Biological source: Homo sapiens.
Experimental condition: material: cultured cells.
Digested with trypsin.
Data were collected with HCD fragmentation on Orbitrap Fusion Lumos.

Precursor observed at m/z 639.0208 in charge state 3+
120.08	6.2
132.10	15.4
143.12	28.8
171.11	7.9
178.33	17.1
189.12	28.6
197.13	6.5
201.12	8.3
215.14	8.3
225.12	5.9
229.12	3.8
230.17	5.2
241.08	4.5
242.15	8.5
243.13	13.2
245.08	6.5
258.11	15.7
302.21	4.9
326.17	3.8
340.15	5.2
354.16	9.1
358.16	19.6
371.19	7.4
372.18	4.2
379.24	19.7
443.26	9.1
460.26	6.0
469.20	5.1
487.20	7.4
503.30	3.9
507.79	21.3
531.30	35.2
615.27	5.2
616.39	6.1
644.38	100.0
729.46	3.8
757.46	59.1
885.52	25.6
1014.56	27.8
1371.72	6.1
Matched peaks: y1+ (132.10); y2-H2O+ (171.11); y2+ (189.12); internal DL-CO (201.12); internal EL-CO (215.14); internal EL-H2O (225.12); internal DL (229.12); cleaved tag (230.17); internal LQ (242.15); internal EL (243.13); internal ED (245.08); internal QE (258.11); y3+ (302.21); internal LED-H2O (340.15); internal ELE-H2O (354.16); internal LED (358.16); internal LQE (371.19); internal ELE (372.18); b2+ (460.26); internal ELED (487.20); a3+ (503.30); b3+ (531.30); a4+ (616.39); b4+ (644.38); b5+ (757.46); b6+ (885.52); b7+ (1014.56); b10+ (1371.72)
Candidates: {"(+229.16)-ETALLQELEDLELGI": "99%"}
Elemental formula: C82[13C]4H144N17[15N]O30
Calculated monoisotopic mass: 1914.0400 Da
Error: +0.3 ppm
Intensity explained: 78%
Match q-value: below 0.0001
Residues whose order the peaks leave open: E1-T2, L8-D10, L11-E12